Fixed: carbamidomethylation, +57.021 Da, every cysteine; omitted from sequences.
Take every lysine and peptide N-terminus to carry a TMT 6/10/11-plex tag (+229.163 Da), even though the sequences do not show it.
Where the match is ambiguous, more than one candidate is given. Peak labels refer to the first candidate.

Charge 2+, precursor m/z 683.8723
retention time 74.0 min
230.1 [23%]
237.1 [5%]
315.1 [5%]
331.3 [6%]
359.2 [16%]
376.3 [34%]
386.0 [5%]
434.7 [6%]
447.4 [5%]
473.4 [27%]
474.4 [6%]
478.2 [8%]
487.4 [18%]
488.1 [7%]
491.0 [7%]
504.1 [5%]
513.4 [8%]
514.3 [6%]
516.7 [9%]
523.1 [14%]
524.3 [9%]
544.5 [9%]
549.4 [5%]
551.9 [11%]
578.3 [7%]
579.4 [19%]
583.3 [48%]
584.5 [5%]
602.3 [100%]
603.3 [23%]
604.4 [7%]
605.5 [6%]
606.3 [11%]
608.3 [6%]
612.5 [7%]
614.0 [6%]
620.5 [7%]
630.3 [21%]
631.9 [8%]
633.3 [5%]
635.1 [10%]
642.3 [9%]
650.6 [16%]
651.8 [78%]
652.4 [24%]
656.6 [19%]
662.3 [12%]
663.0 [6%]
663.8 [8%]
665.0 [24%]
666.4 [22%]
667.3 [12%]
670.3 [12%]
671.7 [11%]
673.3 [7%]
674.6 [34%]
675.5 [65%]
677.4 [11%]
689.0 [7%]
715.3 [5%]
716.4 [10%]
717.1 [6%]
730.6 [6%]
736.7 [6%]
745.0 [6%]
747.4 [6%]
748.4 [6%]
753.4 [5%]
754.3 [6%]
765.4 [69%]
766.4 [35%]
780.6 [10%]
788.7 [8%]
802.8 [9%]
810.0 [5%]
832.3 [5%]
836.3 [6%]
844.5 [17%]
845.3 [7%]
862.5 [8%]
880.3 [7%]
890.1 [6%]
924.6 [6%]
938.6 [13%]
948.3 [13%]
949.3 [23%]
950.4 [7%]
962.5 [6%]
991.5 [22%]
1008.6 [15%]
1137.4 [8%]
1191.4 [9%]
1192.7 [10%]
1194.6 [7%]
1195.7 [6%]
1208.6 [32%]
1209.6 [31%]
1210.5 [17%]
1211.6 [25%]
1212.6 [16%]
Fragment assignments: 331.3 a1, 359.2 b1, 376.3 y1, 487.4 b2, 602.3 b3, 603.3 b3 isotope, 633.3 y3-H2O, 651.8 y3, 674.6 prec-H2O^2, 716.4 b4, 748.4 y4-NH3, 765.4 y4, 766.4 y4 isotope, 844.5 b5, 862.5 y5-H2O, 991.5 b6, 1008.6 y6
Sequence: EQDNQFK (secure, 99%)
PTMs: only the fixed ones
Elemental formula: C54[13C]8H97N13[15N]2O19
Calculated monoisotopic mass: 1365.7294 Da
Mass error: +0.5 ppm
Matched intensity: 34%
Bond coverage: 6 of 6
From protein: ATPase family gene 2 protein homolog A (AFG2A, Q8NB90)
Residues: 343-349
Species: Homo sapiens
Observed mass: 1365.730 Da
Residues whose order the peaks leave open: none

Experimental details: Sample source (organism): Homo sapiens. Peptides were generated by digestion with trypsin. Note that the data were acquired on Orbitrap Fusion with CID fragmentation. Expect fragment mass errors of up to 0.5 m/z.